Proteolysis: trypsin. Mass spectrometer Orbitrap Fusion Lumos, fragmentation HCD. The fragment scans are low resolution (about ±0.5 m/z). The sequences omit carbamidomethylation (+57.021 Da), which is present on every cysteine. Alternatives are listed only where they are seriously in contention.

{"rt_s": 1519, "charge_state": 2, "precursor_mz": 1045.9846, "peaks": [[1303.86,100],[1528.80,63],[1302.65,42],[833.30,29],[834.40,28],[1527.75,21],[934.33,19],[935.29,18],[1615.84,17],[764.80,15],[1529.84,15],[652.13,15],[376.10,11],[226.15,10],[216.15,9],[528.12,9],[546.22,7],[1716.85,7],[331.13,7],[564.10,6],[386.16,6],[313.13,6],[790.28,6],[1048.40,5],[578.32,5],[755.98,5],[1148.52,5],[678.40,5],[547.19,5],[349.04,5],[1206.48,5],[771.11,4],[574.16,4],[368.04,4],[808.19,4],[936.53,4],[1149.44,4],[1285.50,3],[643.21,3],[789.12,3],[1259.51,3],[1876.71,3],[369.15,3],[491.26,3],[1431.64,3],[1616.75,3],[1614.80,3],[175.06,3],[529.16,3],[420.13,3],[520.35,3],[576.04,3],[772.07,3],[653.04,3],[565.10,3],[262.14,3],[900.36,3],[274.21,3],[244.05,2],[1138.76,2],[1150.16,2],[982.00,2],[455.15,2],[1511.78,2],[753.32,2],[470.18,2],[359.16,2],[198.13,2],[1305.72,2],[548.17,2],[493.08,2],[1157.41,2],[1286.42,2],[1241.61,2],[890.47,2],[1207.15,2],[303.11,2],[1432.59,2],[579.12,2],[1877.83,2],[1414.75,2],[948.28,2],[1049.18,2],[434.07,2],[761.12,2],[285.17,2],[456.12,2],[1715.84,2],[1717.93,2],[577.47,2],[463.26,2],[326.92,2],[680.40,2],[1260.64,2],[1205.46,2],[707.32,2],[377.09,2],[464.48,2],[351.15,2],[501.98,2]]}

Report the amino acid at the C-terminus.
R, arginine.

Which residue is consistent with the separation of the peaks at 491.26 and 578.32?
The peaks are 87.06 apart, matching serine (S) with residue mass 87.03.

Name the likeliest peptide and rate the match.
1. SQCTSPQPGTITPSASGCVR, 0.99

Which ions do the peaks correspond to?
1302.65 → y13
833.30 → y8
1527.75 → y15
934.33 → y9
764.80 → y15(2+)
652.13 → y13(2+)
376.10 → b3
216.15 → b2
546.22 → b5-H2O
564.10 → b5
578.32 → y5
1148.52 → y11
1149.44 → y11 13C
643.21 → b6-H2O
789.12 → b7
491.26 → y4
1614.80 → y16
175.06 → y1
565.10 → b5 13C
274.21 → y2
359.16 → b3-NH3
198.13 → b2-H2O
1157.41 → b11
1241.61 → b12-NH3
377.09 → b3 13C

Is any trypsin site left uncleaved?
Zero missed sites.

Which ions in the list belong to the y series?
y1, y2, y4, y5, y8, y9, y11, y13, y15 and y16.

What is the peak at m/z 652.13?
The peak at m/z 652.13 is assigned to y13(2+), which represents the last 13 residues (PGTITPSASGCVR), charge 2+.